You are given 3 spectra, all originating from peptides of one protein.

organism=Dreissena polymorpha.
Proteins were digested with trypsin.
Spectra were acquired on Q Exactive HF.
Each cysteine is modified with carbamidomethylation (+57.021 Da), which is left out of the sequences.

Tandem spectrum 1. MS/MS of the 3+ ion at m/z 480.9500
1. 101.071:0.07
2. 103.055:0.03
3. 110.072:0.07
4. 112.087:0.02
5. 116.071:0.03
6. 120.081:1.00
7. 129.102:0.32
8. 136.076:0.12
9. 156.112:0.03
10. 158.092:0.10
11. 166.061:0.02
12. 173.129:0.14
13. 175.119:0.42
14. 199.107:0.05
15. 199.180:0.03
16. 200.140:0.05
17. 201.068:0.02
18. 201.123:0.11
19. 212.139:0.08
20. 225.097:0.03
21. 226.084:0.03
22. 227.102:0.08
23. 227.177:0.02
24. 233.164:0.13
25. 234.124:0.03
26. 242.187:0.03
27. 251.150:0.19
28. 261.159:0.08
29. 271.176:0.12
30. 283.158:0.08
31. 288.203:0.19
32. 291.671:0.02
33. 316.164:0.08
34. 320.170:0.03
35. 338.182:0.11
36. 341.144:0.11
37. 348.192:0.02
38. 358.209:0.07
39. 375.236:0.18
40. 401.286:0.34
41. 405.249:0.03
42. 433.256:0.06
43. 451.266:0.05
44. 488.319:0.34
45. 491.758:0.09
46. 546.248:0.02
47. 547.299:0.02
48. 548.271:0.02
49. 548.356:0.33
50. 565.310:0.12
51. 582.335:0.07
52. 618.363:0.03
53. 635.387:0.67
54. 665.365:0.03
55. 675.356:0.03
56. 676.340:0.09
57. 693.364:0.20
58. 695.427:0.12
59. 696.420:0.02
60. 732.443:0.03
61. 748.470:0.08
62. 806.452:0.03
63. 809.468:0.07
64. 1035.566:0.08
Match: LHSLNQLFLSIR (prob. 0.99)
Marked peaks:
101.071: imm(Q)
110.072: imm(H)
112.087: imm(R-NH3)
120.081: imm(F)
158.092: y1-NH3
173.129: int(SL-CO)
175.119: y1
201.123: int(SL)
225.097: int(HS)
233.164: int(LF-CO)
251.150: b2
261.159: int(LF)
271.176: y2-NH3
283.158: b5++
288.203: y2
320.170: b3-H2O
338.182: b3
348.192: int(FLS)
358.209: y3-NH3
375.236: y3
433.256: b4-H2O
451.266: b4
488.319: y4
547.299: b5-H2O
565.310: b5
618.363: y5-NH3
635.387: y5
675.356: b6-H2O
676.340: b6-NH3
693.364: b6
748.470: y6
806.452: b7

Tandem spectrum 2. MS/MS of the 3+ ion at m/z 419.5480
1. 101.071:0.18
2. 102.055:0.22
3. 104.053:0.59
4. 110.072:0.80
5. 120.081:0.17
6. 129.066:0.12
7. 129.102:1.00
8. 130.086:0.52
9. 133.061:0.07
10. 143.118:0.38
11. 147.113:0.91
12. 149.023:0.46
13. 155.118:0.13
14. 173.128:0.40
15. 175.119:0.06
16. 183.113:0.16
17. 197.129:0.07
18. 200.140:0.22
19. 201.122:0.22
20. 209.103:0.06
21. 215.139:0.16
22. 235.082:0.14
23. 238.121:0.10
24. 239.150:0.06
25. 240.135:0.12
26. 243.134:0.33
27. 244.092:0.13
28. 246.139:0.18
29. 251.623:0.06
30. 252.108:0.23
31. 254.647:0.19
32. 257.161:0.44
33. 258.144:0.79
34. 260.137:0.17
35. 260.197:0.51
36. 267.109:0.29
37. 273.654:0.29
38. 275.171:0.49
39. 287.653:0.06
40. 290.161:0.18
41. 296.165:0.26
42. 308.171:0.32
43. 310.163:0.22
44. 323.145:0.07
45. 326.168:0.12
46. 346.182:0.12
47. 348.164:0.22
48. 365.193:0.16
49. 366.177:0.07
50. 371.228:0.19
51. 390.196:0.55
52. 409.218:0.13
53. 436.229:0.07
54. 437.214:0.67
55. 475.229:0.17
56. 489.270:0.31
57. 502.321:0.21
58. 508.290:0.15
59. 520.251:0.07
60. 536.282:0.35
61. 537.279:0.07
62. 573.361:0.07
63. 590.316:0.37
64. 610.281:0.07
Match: GIHEVMTVDQK (prob. 0.99)
Marked peaks:
101.071: imm(Q)
102.055: imm(E)
104.053: imm(M)
110.072: imm(H)
129.102: y1-H2O
130.086: y1-NH3
143.118: a2
147.113: y1
173.128: int(TV-CO)
183.113: int(TV-H2O)
201.122: int(TV)
244.092: int(DQ)
257.161: y2-H2O
258.144: y2-NH3
267.109: int(HE)
275.171: y2
290.161: b3-H2O
308.171: b3
348.164: int(HEV-H2O)
366.177: int(HEV)
390.196: y3
409.218: a4
437.214: b4
489.270: y4
508.290: a5
536.282: b5
590.316: y5
Probable co-eluting peptide: LNHAM(ox)TALEIK (3+), giving y2 260.197, b3 365.193, b4 436.229, y4 502.321, y5 573.361

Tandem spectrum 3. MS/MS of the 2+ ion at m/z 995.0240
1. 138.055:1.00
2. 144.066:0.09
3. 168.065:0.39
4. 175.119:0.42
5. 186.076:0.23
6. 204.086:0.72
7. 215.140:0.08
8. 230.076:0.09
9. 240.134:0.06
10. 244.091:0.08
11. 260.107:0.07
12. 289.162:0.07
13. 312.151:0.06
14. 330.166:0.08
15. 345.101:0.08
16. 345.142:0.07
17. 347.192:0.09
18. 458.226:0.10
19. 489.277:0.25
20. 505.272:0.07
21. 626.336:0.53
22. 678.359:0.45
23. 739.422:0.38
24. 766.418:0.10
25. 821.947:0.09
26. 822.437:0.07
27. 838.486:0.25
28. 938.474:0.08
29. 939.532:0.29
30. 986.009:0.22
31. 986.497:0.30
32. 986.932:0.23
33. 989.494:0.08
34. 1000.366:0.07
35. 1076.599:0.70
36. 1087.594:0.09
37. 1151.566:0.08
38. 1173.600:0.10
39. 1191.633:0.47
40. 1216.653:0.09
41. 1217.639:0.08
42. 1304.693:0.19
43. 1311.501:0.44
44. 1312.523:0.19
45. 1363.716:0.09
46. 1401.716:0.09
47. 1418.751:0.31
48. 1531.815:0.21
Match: LTDQLNLDHTVIHSINR (prob. 0.90)
Marked peaks:
175.119: y1
215.140: b2
244.091: int(DQ)
289.162: y2
312.151: b3-H2O
330.166: b3
345.142: int(TDQ)
458.226: b4
489.277: y4
626.336: y5
739.422: y6
766.418: y13++
821.947: y14-NH3++
838.486: y7
938.474: y16++
939.532: y8
986.009: precursor-H2O++
986.497: precursor-NH3++
1076.599: y9
1151.566: b10
1173.600: y10-H2O
1191.633: y10
1304.693: y11
1363.716: b12
1401.716: y12-NH3
1418.751: y12
1531.815: y13

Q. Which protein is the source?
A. Aminopeptidase (DPMN_193970, A0A9D3Y1E4).

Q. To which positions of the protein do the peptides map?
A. LHSLNQLFLSIR (87-98), GIHEVMTVDQK (478-488), LTDQLNLDHTVIHSINR (684-700).

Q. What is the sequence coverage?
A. Residues covered: 40; residues in the protein: 987; coverage: 4%.